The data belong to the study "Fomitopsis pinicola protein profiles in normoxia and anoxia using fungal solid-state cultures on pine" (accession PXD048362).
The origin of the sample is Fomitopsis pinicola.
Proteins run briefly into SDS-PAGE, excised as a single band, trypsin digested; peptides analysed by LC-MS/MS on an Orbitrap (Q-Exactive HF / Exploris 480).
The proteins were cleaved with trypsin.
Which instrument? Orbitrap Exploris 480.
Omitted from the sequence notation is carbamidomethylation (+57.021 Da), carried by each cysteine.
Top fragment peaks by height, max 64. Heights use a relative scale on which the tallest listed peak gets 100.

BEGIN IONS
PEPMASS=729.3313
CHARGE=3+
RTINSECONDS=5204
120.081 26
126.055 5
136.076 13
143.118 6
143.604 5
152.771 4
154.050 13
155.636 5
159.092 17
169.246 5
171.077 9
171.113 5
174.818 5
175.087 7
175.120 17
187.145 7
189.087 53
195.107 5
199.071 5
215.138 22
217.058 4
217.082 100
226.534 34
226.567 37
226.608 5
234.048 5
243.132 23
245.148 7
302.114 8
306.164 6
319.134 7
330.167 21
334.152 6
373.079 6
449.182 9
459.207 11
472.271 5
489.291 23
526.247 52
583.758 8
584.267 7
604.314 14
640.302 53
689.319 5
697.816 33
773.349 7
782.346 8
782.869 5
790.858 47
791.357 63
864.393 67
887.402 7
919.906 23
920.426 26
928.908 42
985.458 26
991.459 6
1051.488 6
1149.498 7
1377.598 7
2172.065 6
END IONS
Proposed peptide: SELEFWDLDFNADDTGRR, 99%
Modifications: none | Chemical formula: C95H136N26O34 | Explained intensity: 76% | Bond coverage: 11 of 17 | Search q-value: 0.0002 | Precursor neutral mass: 2184.972 Da
Explained peaks: 120.081 is imm F | 159.092 is imm W | 175.120 is y1 | 189.087 is a2 | 199.071 is b2-H2O | 215.138 is internal EL-CO | 217.082 is b2 | 243.132 is internal EL | 245.148 is y4^2 | 302.114 is internal WD | 330.167 is b3 | 334.152 is internal FW | 449.182 is internal FWD | 459.207 is b4 | 489.291 is y4 | 526.247 is y9^2 | 583.758 is y10^2 | 604.314 is y5 | 640.302 is y11^2 | 697.816 is y12^2 | 773.349 is y7-NH3 | 782.346 is y13-NH3^2 | 790.858 is y13^2 | 791.357 is y13^2 isotope | 864.393 is y14^2 | 887.402 is y8-NH3 | 919.906 is y15-H2O^2 | 928.908 is y15^2 | 985.458 is y16^2 | 1051.488 is y9 | 1149.498 is y10-NH3 | 1377.598 is y12-NH3